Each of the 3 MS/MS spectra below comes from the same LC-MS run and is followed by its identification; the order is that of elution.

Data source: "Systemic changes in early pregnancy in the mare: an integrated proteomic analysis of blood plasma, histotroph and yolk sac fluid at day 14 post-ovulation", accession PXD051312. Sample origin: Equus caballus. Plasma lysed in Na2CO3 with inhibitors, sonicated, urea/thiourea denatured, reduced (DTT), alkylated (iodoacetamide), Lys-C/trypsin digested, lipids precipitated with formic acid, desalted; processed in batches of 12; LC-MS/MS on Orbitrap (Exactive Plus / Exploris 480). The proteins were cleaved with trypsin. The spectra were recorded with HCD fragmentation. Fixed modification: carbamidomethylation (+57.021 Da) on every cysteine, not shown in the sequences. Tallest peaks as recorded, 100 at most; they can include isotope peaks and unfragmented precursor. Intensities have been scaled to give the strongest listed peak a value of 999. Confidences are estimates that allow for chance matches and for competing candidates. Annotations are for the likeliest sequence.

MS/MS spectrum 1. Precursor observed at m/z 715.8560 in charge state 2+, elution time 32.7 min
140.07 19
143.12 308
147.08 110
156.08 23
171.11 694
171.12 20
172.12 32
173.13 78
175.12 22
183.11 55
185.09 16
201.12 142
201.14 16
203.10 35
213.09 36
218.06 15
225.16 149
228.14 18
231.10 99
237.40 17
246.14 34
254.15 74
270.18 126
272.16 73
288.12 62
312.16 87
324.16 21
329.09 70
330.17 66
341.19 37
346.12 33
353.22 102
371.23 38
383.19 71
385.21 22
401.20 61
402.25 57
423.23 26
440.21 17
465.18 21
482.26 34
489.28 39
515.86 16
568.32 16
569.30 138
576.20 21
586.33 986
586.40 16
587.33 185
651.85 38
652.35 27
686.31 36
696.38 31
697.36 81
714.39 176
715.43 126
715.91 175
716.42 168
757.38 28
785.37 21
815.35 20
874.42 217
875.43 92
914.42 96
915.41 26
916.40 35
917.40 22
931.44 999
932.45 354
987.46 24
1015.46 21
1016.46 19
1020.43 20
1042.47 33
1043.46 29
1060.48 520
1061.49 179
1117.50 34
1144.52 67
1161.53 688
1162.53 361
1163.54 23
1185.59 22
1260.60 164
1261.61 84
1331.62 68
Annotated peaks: 143.12 (a2), 147.08 (y1), 171.11 (b2), 172.12 (b2 isotope), 173.13 (internal-VT-CO), 183.11 (internal-VT-H2O), 185.09 (internal-PS), 201.12 (internal-VT), 203.10 (internal-TE-CO), 213.09 (internal-TE-H2O), 218.06 (internal-GC), 228.14 (y2-H2O), 231.10 (internal-TE), 246.14 (y2), 254.15 (internal-AVT-H2O), 270.18 (b3), 272.16 (internal-AVT), 288.12 (internal-TEG), 312.16 (internal-VTE-H2O), 330.17 (internal-VTE), 341.19 (internal-PSR), 346.12 (internal-GCQ), 353.22 (b4-H2O), 371.23 (b4), 401.20 (internal-AVTE), 402.25 (y3), 482.26 (b5-H2O), 489.28 (y4), 568.32 (y5-H2O), 569.30 (y5-NH3), 586.33 (y5), 587.33 (y5 isotope), 696.38 (y6-H2O), 697.36 (y6-NH3), 874.42 (y7), 875.43 (y7 isotope), 914.42 (y8-NH3), 931.44 (y8), 932.45 (y8 isotope), 1042.47 (y9-H2O), 1043.46 (y9-NH3), 1060.48 (y9), 1061.49 (y9 isotope), 1161.53 (y10), 1162.53 (y10 isotope), 1163.54 (y10 2nd isotope), 1260.60 (y11), 1261.61 (y11 isotope)
Peptide candidates:
* VAVTEGCQPSRVQ (prob. 99%)
Mods: only the fixed ones | Molecular formula: C58H99N19O21S | Precursor error: -0.6 ppm | Backbone bonds with an ion: 10 of 12 | Species: Equus caballus | Neutral mass: 1429.697 Da | Termini: one end was not made by the enzyme

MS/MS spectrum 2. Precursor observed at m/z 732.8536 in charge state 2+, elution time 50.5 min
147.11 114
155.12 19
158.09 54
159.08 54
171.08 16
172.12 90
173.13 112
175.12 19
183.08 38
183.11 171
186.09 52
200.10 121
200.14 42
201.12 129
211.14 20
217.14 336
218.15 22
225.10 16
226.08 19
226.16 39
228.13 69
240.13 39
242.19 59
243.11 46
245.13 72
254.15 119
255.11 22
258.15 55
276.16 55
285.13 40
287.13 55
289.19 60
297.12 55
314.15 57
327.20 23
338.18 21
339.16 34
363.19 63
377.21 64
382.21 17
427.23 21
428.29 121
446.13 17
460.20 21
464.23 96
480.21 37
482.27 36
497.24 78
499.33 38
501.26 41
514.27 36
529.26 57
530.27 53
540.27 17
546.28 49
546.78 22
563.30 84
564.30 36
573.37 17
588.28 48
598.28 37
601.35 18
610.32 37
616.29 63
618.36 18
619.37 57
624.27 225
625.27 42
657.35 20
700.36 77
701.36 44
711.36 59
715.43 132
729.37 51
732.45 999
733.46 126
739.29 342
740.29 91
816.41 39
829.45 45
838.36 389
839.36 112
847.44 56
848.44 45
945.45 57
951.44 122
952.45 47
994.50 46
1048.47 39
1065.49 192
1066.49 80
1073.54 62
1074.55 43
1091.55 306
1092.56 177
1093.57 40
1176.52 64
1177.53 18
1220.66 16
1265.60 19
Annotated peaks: 147.11 (y1), 159.08 (internal-SA), 173.13 (a2), 183.11 (b2-H2O), 200.10 (internal-AQ), 200.14 (internal-NL-CO), 201.12 (b2), 228.13 (internal-NL), 243.11 (internal-QN), 254.15 (b3-H2O), 258.15 (y2-H2O), 276.16 (y2), 287.13 (internal-SAQ), 314.15 (internal-AQN), 327.20 (internal-NLV), 377.21 (y3), 382.21 (b4-H2O), 427.23 (internal-AQNL), 464.23 (y4), 497.24 (b5-NH3), 514.27 (b5), 588.28 (y10-H2O++), 610.32 (b6-NH3), 624.27 (y5), 625.27 (y5 isotope), 739.29 (y6), 740.29 (y6 isotope), 838.36 (y7), 839.36 (y7 isotope), 951.44 (y8), 952.45 (y8 isotope), 1048.47 (y9-NH3), 1065.49 (y9), 1066.49 (y9 isotope), 1176.52 (y10-NH3), 1177.53 (y10-NH3 isotope)
Peptide candidates:
* LSAQNLVDCSTEK (prob. 99%)
Mods: only the fixed ones | Molecular formula: C59H101N17O24S | Precursor error: +0.0 ppm | Backbone bonds with an ion: 10 of 12 | Species: Equus caballus | Neutral mass: 1463.693 Da | Termini: one end was not made by the enzyme

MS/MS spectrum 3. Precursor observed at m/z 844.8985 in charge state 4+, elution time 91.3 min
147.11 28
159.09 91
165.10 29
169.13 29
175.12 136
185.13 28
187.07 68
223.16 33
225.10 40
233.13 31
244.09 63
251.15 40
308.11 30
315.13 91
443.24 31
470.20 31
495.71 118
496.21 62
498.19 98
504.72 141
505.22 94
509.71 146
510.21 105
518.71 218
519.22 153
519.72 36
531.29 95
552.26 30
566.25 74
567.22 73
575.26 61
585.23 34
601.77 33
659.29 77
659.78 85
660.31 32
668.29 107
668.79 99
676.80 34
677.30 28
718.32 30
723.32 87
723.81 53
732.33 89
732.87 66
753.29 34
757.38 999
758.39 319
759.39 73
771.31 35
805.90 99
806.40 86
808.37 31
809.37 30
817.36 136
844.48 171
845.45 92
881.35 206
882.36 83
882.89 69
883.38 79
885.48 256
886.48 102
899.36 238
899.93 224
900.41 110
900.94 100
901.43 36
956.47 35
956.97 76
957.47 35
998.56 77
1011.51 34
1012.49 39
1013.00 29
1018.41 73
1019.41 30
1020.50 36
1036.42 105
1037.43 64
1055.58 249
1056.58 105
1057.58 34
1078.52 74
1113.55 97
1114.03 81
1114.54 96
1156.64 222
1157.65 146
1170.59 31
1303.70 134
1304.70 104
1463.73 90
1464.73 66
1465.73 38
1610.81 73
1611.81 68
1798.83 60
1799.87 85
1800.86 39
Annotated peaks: 159.09 (imm. W), 175.12 (y1), 185.13 (internal-IA), 187.07 (b2), 223.16 (internal-HI-CO), 225.10 (internal-SH), 244.09 (internal-DQ), 251.15 (internal-HI), 308.11 (internal-FC), 315.13 (internal-ADQ), 443.24 (y7++), 470.20 (a5), 498.19 (b5), 509.71 (b9-H2O++), 510.21 (b9-H2O++ isotope), 518.71 (b9++), 519.22 (b9++ isotope), 519.72 (b9++ 2nd isotope), 531.29 (y4), 566.25 (b10-H2O++), 567.22 (b6-H2O), 575.26 (b10++), 585.23 (b6), 601.77 (b11-H2O++), 659.29 (b12-H2O++), 659.78 (b12-NH3++), 668.29 (b12++), 723.32 (b13-H2O++), 723.81 (b13-NH3++), 732.33 (b13++), 753.29 (b7-H2O), 757.38 (y6), 758.39 (y6 isotope), 759.39 (y6 2nd isotope), 771.31 (b7), 805.90 (y13++), 806.40 (y13++ isotope), 808.37 (b15-H2O++), 817.36 (b15++), 881.35 (b8-H2O), 882.36 (b8-H2O isotope), 882.89 (b16++), 885.48 (y7), 886.48 (y7 isotope), 899.36 (b8), 899.93 (y15++), 956.47 (y16++), 956.97 (y16++ isotope), 957.47 (y16++ 2nd isotope), 998.56 (y8), 1011.51 (y17-H2O++), 1018.41 (b9-H2O), 1019.41 (b9-H2O isotope), 1020.50 (y17++), 1036.42 (b9), 1037.43 (b9 isotope), 1055.58 (y9), 1056.58 (y9 isotope), 1057.58 (y9 2nd isotope), 1113.55 (y19++), 1156.64 (y10), 1157.65 (y10 isotope), 1303.70 (y11), 1304.70 (y11 isotope), 1463.73 (y12), 1464.73 (y12 isotope), 1465.73 (y12 2nd isotope), 1610.81 (y13), 1611.81 (y13 isotope), 1798.83 (y15)
Peptide candidates:
* EGSSHSWQHIADQIGMFCFTGLKPEQVER selected as M+2 (prob. 99%)
Mods: only the fixed ones | Molecular formula: C147H220N42O46S2 | Backbone bonds with an ion: 21 of 28 | Neutral mass: 3375.565 Da (M+2 peak)